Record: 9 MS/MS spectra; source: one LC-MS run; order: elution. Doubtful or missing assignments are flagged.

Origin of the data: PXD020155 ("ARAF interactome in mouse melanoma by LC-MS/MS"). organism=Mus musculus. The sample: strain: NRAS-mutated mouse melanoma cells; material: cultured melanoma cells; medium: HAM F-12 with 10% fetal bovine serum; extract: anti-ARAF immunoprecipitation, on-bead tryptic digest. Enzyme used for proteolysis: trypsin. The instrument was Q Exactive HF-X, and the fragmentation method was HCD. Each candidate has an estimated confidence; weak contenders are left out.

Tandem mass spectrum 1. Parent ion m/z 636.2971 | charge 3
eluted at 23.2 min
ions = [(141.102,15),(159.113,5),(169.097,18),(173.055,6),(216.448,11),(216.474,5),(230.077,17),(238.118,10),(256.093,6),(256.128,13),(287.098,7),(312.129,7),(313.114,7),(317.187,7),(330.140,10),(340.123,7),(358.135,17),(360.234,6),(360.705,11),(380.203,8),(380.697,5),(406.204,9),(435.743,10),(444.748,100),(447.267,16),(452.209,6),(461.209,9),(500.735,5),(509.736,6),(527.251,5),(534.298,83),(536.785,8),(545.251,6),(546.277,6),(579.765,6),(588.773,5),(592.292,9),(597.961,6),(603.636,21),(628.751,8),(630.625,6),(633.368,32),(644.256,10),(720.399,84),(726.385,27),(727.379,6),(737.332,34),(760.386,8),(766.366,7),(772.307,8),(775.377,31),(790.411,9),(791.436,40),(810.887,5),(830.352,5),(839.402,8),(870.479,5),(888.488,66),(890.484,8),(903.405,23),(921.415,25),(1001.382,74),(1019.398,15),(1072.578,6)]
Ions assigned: 360.234 (y3) | 447.267 (y4) | 534.298 (y5) | 633.368 (y6) | 317.187 (y6(2+)) | 720.399 (y7) | 360.705 (y7(2+)) | 791.436 (y8) | 888.488 (y9) | 444.748 (y9(2+)) | 1072.578 (y11) | 536.785 (y11(2+)) | 775.377 (y15(2+)) | 810.887 (y16(2+)) | 839.402 (y17(2+)) | 230.077 (b3) | 287.098 (b4) | 358.135 (b5) | 1019.398 (b11) | 870.479 (y9-H2O) | 435.743 (y9-H2O(2+)) | 726.385 (y15-H3PO4(2+)) | 766.366 (y15-H2O(2+)) | 790.411 (y17-H3PO4(2+)) | 340.123 (b5-H2O) | 737.332 (b9-H3PO4) | 921.415 (b11-H3PO4) | 1001.382 (b11-H2O) | 461.209 (b11-H3PO4(2+)) | 509.736 (b12-H3PO4(2+)) | 545.251 (b13-H3PO4(2+)) | 588.773 (b14-H3PO4(2+)) | 628.751 (b14-H2O(2+)) | 330.140 (a5) | 603.636 (precursor-H3PO4(3+)) | 630.625 (precursor-NH3(3+)) | 141.102 (int. AP-CO) | 169.097 (int. AP) | 173.055 (int. GD) | 238.118 (int. SPA-H2O) | 256.128 (int. SPA)
Peptide matches:
1) GGDGAPRGS[Phospho]PSPASVSSGRK [fairly high]

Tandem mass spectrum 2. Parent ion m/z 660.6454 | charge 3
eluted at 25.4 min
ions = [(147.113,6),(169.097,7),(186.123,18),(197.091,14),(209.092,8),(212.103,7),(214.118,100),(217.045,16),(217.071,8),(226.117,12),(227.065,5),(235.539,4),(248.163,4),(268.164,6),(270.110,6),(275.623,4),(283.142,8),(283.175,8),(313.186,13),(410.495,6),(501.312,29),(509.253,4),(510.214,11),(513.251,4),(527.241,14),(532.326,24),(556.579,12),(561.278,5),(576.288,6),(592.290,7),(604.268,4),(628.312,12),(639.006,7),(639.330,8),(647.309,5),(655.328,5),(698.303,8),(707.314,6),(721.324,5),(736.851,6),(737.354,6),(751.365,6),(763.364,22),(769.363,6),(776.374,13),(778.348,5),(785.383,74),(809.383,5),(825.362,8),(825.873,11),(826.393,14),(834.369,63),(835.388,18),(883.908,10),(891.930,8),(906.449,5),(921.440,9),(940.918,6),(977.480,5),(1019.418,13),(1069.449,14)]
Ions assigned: 147.113 (y1) | 248.163 (y2) | 501.312 (y4) | 769.363 (y6) | 1069.449 (y9) | 721.324 (y12(2+)) | 834.369 (y14(2+)) | 556.579 (y14(3+)) | 883.908 (y15(2+)) | 940.918 (y16(2+)) | 214.118 (b2) | 313.186 (b3) | 513.251 (b9(2+)) | 736.851 (y13-H3PO4(2+)) | 785.383 (y14-H3PO4(2+)) | 825.362 (y14-H2O(2+)) | 891.930 (y16-H3PO4(2+)) | 197.091 (b2-NH3) | 737.354 (b7-H2O) | 186.123 (a2)
Peptide matches:
1) VNVPEESRNGETS[Phospho]PRTK [fairly high]
2) VNVPEESRNGET[Phospho]SPRTK [very low]

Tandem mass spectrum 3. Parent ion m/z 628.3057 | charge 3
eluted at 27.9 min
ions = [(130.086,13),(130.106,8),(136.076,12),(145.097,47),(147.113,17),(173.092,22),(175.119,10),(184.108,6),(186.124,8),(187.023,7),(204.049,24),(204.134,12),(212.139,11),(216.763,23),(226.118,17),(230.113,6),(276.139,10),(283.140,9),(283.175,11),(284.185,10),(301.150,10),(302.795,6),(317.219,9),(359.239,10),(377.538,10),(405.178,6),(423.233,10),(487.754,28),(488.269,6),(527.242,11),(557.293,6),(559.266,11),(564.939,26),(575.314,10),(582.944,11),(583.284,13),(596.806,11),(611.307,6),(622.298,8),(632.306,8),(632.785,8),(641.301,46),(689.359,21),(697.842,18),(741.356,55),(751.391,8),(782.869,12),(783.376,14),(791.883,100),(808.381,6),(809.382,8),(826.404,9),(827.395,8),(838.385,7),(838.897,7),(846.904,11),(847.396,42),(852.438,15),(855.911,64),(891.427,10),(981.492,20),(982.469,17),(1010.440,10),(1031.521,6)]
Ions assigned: 175.119 (y1) | 359.239 (y3) | 575.314 (y5) | 689.359 (y6) | 423.233 (y7(2+)) | 487.754 (y8(2+)) | 641.301 (y10(2+)) | 697.842 (y11(2+)) | 741.356 (y12(2+)) | 791.883 (y13(2+)) | 855.911 (y14(2+)) | 891.427 (y15(2+)) | 173.092 (b2) | 301.150 (b3) | 557.293 (y9-NH3(2+)) | 632.785 (y10-NH3(2+)) | 783.376 (y13-NH3(2+)) | 846.904 (y14-H2O(2+)) | 847.396 (y14-NH3(2+)) | 283.140 (b3-H2O) | 145.097 (a2) | 622.298 (precursor-H2O(3+)) | 230.113 (int. QT)
Peptide matches:
1) TAQTSIC[Trioxidation]RERNSELAR [fairly high]

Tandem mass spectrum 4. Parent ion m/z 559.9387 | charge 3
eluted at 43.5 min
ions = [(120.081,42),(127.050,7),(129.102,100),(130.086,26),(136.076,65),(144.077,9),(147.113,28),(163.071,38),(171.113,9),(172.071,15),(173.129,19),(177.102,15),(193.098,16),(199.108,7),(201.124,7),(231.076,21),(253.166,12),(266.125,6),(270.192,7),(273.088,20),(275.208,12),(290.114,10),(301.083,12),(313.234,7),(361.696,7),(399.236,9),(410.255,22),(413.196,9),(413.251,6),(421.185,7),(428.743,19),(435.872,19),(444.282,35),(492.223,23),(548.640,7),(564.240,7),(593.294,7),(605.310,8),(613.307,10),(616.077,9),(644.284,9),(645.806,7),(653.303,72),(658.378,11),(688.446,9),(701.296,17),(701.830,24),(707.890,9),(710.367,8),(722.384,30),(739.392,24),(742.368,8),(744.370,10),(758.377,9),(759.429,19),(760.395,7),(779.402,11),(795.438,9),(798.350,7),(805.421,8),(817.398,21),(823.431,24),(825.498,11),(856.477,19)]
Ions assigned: 163.071 (y2) | 270.192 (b2) | 421.185 (b3) | 492.223 (b4) | 605.310 (b5) | 742.368 (b6) | 653.303 (b10(2+)) | 701.830 (b11(2+)) | 758.377 (b12(2+)) | 253.166 (b2-NH3) | 564.240 (int. YRED) | 136.076 (imm(Y))
Peptide matches:
1) LRC[Trioxidation]AIHYREDPLSG [fairly high]

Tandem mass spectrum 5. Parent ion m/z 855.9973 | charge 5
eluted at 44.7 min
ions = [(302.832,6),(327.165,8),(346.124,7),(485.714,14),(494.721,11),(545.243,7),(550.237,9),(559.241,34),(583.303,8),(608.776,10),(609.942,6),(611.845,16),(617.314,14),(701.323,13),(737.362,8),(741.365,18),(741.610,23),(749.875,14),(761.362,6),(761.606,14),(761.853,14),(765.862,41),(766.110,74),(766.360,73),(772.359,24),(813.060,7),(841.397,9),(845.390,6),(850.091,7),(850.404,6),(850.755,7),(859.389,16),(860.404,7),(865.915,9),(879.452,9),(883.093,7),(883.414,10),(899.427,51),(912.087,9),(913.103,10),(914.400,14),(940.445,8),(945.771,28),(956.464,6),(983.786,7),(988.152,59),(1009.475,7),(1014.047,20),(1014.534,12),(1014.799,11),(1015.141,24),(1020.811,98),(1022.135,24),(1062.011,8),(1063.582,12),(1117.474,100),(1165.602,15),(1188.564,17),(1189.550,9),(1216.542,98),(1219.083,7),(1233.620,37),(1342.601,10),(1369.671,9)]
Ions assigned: 1233.620 (y10) | 617.314 (y10(2+)) | 749.875 (y12(2+)) | 899.427 (y15(2+)) | 912.087 (y24(3+)) | 945.771 (y25(3+)) | 1020.811 (y27(3+)) | 701.323 (b7) | 772.359 (b8) | 859.389 (b9) | 494.721 (b10(2+)) | 1117.474 (b11) | 559.241 (b11(2+)) | 1216.542 (b12) | 608.776 (b12(2+)) | 741.365 (y12-NH3(2+)) | 1219.083 (y22-NH3(2+)) | 485.714 (b10-H2O(2+)) | 550.237 (b11-H2O(2+)) | 327.165 (int. PQT) | 346.124 (int. SEE)
Peptide matches:
1) TDRAGAEASEEVPQTS[Phospho]LSSARPGTPSDHQPQEATQFERK [very low]
2) TDRAGAEASEEVPQTSLS[Phospho]SARPGTPSDHQPQEATQFERK [very low]
3) TDRAGAEASEEVPQTSLSS[Phospho]ARPGTPSDHQPQEATQFERK [very low]
4) TDRAGAEASEEVPQTSLSSARPGT[Phospho]PSDHQPQEATQFERK [very low]

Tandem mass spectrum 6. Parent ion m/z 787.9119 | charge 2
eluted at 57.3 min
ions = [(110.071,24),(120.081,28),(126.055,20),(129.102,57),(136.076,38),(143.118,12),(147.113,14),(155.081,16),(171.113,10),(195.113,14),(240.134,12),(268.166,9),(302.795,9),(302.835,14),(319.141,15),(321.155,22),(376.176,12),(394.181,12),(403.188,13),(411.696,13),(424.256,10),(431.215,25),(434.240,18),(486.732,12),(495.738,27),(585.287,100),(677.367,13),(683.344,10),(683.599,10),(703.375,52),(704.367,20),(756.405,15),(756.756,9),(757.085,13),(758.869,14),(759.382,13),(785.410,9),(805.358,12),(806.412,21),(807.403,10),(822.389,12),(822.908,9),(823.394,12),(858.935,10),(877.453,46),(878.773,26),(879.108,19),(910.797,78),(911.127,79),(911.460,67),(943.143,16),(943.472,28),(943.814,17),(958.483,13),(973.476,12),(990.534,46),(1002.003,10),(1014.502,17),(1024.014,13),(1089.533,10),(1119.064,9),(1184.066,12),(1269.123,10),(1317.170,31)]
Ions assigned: 431.215 (y4) | 585.287 (y6) | 171.113 (b2) | 677.367 (b7) | 806.412 (b8) | 877.453 (b9) | 990.534 (b10) | 143.118 (a2) | 268.166 (int. LPG) | 110.071 (imm(H))
Peptide matches:
1) AVAVHQAEALPGPSLD [medium]

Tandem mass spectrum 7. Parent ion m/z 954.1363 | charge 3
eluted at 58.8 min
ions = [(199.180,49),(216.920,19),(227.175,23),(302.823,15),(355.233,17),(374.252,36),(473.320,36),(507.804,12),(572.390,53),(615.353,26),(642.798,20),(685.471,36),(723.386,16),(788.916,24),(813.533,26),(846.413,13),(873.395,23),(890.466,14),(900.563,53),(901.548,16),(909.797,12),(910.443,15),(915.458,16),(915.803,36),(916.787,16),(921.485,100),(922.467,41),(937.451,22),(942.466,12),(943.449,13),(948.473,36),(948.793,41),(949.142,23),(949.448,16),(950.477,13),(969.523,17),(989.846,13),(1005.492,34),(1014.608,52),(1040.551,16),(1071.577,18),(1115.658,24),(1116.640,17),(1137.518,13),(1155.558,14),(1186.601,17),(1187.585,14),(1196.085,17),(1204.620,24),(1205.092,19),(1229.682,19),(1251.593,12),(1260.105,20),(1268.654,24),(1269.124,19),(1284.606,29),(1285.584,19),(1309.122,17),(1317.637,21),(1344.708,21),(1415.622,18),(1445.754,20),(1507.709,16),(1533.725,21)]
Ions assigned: 374.252 (y3) | 473.320 (y4) | 572.390 (y5) | 685.471 (y6) | 813.533 (y7) | 900.563 (y8) | 1014.608 (y9) | 507.804 (y9(2+)) | 1115.658 (y10) | 1229.682 (y11) | 615.353 (y11(2+)) | 1344.708 (y12) | 1445.754 (y13) | 723.386 (y13(2+)) | 788.916 (y14(2+)) | 846.413 (y15(2+)) | 1317.637 (y22(2+)) | 227.175 (b2) | 355.233 (b3) | 1284.606 (b10) | 642.798 (b10(2+)) | 1415.622 (b11) | 873.395 (b14(2+)) | 1204.620 (y21-H3PO4(2+)) | 1268.654 (y22-H3PO4(2+)) | 1309.122 (y22-NH3(2+)) | 1071.577 (b9-H3PO4) | 1186.601 (b10-H3PO4) | 1533.725 (b13-H3PO4) | 199.180 (a2) | 921.485 (precursor-H3PO4(3+)) | 948.473 (precursor-NH3(3+))
Peptide matches:
1) LLQS[Phospho]QYRSLDMTDNTNSQLVVRAK [low]
2) LLQSQYRS[Phospho]LDMTDNTNSQLVVRAK [very low]

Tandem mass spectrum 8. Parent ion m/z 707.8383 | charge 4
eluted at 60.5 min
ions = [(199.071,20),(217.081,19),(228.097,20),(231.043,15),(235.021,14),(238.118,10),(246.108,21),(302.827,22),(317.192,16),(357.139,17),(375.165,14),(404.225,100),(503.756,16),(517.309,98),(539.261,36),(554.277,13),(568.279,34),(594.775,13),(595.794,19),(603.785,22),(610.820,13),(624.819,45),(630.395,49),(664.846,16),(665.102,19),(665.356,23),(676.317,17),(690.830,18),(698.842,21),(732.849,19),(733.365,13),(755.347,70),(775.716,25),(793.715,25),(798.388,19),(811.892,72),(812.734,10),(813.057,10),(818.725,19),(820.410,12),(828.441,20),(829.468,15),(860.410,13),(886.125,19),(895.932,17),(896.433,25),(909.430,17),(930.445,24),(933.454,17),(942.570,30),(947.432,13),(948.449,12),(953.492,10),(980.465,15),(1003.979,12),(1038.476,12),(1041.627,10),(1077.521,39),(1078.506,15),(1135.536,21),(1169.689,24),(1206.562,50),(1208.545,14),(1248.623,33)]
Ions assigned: 317.192 (y3) | 404.225 (y4) | 517.309 (y5) | 630.395 (y6) | 1038.476 (y7) | 1206.562 (y9) | 603.785 (y9(2+)) | 1135.536 (y18(2+)) | 818.725 (y20(3+)) | 246.108 (b3) | 690.830 (b13(2+)) | 755.347 (b14(2+)) | 811.892 (b15(2+)) | 860.410 (b16(2+)) | 895.932 (b17(2+)) | 594.775 (y9-H2O(2+)) | 228.097 (b3-H2O) | 357.139 (b4-H2O) | 948.449 (b9-NH3) | 199.071 (int. SE-H2O) | 217.081 (int. SE) | 896.433 (b17(2+)+i)
Peptide matches:
1) SASEPSLHRTQADELPAC[Glutathione]LLSAAR [fairly high]

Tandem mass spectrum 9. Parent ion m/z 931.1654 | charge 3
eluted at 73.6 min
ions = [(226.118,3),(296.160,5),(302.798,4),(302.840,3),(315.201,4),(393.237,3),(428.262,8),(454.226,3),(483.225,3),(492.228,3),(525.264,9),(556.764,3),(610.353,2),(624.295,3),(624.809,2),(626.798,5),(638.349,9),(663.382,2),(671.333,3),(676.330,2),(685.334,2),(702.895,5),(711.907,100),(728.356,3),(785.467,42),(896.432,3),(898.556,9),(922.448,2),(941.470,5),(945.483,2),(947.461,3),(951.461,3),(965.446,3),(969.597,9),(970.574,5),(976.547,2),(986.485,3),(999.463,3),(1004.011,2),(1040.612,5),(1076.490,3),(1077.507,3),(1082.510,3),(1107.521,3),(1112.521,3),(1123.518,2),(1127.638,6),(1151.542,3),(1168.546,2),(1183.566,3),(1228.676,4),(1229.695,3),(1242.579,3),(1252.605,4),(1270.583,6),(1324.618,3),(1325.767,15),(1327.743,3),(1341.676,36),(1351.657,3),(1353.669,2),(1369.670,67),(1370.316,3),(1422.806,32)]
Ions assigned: 428.262 (y4) | 785.467 (y7) | 393.237 (y7(2+)) | 898.556 (y8) | 969.597 (y9) | 1040.612 (y10) | 1127.638 (y11) | 1325.767 (y13) | 663.382 (y13(2+)) | 1422.806 (y14) | 711.907 (y14(2+)) | 1112.521 (b11) | 556.764 (b11(2+)) | 1183.566 (b12) | 1270.583 (b13) | 1369.670 (b14) | 685.334 (b14(2+)) | 947.461 (b20(2+)) | 1004.011 (b21(2+)) | 702.895 (y14-H2O(2+)) | 454.226 (b5-H2O) | 1252.605 (b13-H2O) | 626.798 (b13-H2O(2+)) | 1351.657 (b14-H2O) | 676.330 (b14-H2O(2+)) | 1341.676 (a14) | 296.160 (int. PPT) | 525.264 (int. PPTSAA)
Peptide matches:
1) LSSPSNRPSGEASVPPTSAALPFLPVGR [fairly high]